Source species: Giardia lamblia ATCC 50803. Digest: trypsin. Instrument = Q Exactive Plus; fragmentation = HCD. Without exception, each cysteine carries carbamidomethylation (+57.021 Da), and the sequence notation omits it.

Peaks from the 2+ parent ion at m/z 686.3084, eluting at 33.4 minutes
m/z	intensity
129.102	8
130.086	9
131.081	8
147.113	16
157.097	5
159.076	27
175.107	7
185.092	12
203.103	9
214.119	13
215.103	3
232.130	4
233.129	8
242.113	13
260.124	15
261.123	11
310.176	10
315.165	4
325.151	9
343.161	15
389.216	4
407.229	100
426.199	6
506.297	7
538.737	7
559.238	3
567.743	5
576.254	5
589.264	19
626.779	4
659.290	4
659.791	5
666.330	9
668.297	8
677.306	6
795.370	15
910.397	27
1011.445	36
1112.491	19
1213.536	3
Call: TGTTTDECVPYK, near certain, 99%
Modifications: only the fixed ones | Backbone bonds with an ion: 10 of 11 | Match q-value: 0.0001 | Source protein: Cathepsin B-like CP2 (CP2, P92132) | Taxon: Giardia intestinalis | Measured neutral mass: 1370.602 Da | Residues whose order the peaks leave open: T1-G2
Fragment ions:
129.102	8	y1-18
130.086	9	y1-17
131.081	8	a2
147.113	16	y1
157.097	5	n/a
159.076	27	b2
175.107	7	TT-28 internal
185.092	12	TT-18 internal
203.103	9	TT internal
214.119	13	n/a
215.103	3	n/a
232.130	4	a3
233.129	8	PY-28 internal
242.113	13	b3-18
260.124	15	b3
261.123	11	PY internal
310.176	10	y2
315.165	4	n/a
325.151	9	n/a
343.161	15	b4-18
389.216	4	y3-18
407.229	100	y3
426.199	6	n/a
506.297	7	y4
538.737	7	n/a
559.238	3	b6-18
567.743	5	n/a
576.254	5	n/a
589.264	19	n/a
626.779	4	y11-18^2
659.290	4	n/a
659.791	5	n/a
666.330	9	y5
668.297	8	n/a
677.306	6	precursor-18^2
795.370	15	y6
910.397	27	y7
1011.445	36	y8
1112.491	19	y9
1213.536	3	y10